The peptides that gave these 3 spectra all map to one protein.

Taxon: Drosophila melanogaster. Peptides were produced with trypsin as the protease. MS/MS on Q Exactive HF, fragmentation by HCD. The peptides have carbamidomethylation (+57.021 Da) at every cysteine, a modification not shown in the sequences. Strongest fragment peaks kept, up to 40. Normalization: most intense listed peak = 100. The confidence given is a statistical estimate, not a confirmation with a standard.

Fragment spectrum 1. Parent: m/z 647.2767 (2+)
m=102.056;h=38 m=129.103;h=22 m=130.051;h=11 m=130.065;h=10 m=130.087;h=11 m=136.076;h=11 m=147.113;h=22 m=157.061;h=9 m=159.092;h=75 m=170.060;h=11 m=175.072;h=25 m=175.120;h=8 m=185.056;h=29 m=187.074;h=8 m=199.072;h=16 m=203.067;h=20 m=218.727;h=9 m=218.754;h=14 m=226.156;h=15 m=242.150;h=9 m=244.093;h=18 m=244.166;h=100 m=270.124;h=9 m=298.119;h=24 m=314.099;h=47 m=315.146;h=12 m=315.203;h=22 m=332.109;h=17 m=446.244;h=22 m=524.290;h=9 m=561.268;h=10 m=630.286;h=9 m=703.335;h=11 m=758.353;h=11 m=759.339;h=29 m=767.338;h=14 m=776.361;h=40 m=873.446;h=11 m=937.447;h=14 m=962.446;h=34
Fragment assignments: y1 +K (147.113); y2 +P (244.166); y3 +A (315.203); y4 +M (446.244); y5 +D (561.268); y7 +QS (776.361); y8 +W (962.446); b2 +DS (203.067); b3 +E (332.109); y1-H2O (129.103); y1-NH3 (130.087); y2-H2O (226.156); y6-H2O (630.286); y7-H2O (758.353); y7-NH3 (759.339); b2-H2O (185.056); b3-H2O (314.099); a2 (175.072); int(WQ) (315.146); imm E (102.056); imm W (159.092)
Shortlist:
  DSEWQSDMAPK [99%]

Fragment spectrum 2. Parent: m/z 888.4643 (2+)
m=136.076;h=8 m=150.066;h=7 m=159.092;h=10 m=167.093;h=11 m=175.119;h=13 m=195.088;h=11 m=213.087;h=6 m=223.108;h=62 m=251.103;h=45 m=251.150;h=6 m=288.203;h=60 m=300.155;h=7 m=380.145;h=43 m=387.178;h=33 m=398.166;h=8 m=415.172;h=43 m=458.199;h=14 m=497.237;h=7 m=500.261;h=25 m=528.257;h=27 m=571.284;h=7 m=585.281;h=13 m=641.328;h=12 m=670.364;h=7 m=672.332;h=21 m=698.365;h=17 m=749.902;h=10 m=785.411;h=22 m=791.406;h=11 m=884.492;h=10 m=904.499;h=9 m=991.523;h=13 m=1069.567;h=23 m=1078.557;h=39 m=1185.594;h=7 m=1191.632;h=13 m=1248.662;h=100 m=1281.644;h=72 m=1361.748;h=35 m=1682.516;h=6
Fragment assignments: y1 +R (175.119); y2 +I (288.203); y7 (791.406); y8 +L (904.499); y9 +S (991.523); y10 +S (1078.557); y11 +I (1191.632); y12 +G (1248.662); y13 +I (1361.748); y14^2 +H (749.902); b4 (415.172); b5 +I (528.257); b6 +G (585.281); b7 +I (698.365); a4 (387.178); a5 (500.261); a7 (670.364); int(GH-CO) (167.093); int(GH) (195.088); int(HI) (251.150); imm Y (136.076)
Shortlist:
  GYGHIGISSLGLMSDIR [99%]

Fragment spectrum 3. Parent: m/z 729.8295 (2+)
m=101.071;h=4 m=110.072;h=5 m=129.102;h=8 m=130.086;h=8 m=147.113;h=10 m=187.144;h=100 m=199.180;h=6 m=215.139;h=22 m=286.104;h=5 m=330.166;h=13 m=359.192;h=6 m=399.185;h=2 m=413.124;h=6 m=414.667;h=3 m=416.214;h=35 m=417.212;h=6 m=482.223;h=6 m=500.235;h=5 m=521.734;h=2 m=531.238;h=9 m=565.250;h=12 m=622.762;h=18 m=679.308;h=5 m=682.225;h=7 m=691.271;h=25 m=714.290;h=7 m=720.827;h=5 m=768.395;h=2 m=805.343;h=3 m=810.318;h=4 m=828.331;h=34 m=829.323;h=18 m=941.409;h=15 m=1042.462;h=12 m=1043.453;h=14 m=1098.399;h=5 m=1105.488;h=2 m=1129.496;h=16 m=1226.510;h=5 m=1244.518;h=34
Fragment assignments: y1 +K (147.113); y3 +PD (359.192); y4 +G (416.214); y5 +D (531.238); y6 +C (691.271); y7 +H (828.331); y7^2 (414.667); y8 +L (941.409); y9 +T (1042.462); y9^2 (521.734); y10 +S (1129.496); y10^2 (565.250); y11 +D (1244.518); y11^2 (622.762); y12^2 +L (679.308); b2 +TL (215.139); b3 +D (330.166); b7 (768.395); b9 +CD (1043.453); y1-H2O (129.102); y1-NH3 (130.086); y7-H2O (810.318); y11-H2O (1226.510); b4-H2O (399.185); b5-H2O (500.235); a2 (187.144); precursor-H2O^2 (720.827); int(HCD) (413.124); imm H (110.072)
Shortlist:
  TLDSTLHCDGPDK [99%]

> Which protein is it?
Muscle LIM protein 60A (Mlp60A, B7YZP9).

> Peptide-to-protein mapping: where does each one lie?
TLDSTLHCDGPDK (141-153), GYGHIGISSLGLMSDIR (169-185), DSEWQSDMAPK (186-196).

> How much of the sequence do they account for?
They cover 41 of 486 residues (8%).